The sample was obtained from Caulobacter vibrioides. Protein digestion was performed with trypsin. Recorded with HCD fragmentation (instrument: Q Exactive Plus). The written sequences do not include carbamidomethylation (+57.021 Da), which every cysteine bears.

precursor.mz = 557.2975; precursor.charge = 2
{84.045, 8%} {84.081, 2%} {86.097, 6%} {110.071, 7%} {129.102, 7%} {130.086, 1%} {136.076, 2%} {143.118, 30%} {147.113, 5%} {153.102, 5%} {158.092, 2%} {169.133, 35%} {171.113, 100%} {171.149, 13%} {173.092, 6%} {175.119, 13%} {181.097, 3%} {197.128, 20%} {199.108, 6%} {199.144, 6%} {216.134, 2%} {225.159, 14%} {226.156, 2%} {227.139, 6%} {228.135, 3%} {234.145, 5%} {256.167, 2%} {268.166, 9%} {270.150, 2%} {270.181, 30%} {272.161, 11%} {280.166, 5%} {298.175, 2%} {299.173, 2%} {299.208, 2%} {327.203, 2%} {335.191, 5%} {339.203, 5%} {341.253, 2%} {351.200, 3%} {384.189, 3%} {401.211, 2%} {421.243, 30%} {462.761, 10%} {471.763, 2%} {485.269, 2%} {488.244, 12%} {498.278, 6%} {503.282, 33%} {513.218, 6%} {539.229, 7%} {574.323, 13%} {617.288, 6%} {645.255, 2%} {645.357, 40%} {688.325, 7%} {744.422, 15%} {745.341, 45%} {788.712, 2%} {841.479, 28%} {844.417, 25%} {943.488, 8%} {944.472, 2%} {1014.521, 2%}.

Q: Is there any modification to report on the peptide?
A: No modifications to list.

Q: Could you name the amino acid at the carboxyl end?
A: R, that is, arginine.

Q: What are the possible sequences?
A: VAVVGAESPER
Match confidence: 99%

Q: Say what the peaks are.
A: 175.119 (y1); 401.211 (y3); 488.244 (y4); 617.288 (y5); 688.325 (y6); 745.341 (y7); 844.417 (y8); 943.488 (y9); 1014.521 (y10); 171.113 (b2); 270.181 (b3); 158.092 (y1-NH3); 384.189 (y3-NH3); 153.102 (b2-H2O); 143.118 (a2); 171.149 (int(VV-CO)); 199.144 (int(VV)); 228.135 (int(VGA)); 256.167 (int(VVG)); 327.203 (int(AVVG)); 84.045 (immonium E-H2O)
Probable second peptide in the scan: VATPVAAPATSK (2+, m/z 556.82): 147.113 (y1); 234.145 (y2); 272.161 (b3); 335.191 (y3); 503.282 (y5); 574.323 (y6); 645.357 (y7); 744.422 (y8); 841.479 (y9)